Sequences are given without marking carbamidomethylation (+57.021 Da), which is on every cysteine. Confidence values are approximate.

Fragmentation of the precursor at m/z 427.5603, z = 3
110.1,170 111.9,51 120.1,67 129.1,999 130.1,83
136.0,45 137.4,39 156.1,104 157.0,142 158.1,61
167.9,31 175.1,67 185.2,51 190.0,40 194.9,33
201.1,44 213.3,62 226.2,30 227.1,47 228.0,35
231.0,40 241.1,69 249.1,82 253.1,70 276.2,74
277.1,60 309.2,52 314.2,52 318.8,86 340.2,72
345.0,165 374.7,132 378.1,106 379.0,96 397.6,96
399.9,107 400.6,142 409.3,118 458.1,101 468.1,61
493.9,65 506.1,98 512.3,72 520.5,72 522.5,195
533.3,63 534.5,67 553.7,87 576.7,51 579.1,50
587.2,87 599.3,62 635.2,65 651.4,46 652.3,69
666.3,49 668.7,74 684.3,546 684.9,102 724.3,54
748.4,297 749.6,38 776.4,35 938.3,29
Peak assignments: 120.1 is imm(F); 157.0 is y1-H2O; 175.1 is y1; 374.7 is y6^2; 409.3 is y3; 512.3 is y8^2; 522.5 is y4; 533.3 is b4; 553.7 is b9^2; 651.4 is y5; 748.4 is y6; 749.6 is y6 13C
Candidate peptides:
#1 KEFKPEISM[+15.9949]R	99%
PTMs: oxidation on M9; Chemical formula: C56H93N15O17S; Monoisotopic mass: 1279.6595 Da; Precursor mass error: -0.3 ppm; Share of listed intensity explained: 21%; Cleavages seen: 6 of 9; Observed mass: 1279.659 Da

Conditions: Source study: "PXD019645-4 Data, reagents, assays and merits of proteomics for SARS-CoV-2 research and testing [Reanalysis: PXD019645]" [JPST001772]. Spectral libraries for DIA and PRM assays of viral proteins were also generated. Cell lysates digested, fractionated, analysed by LC-MS/MS on an Orbitrap Fusion Lumos. The proteins underwent trypsin digestion. MS/MS acquired on Orbitrap Fusion Lumos. Fragments were measured at unit resolution, so match them within 0.5 m/z.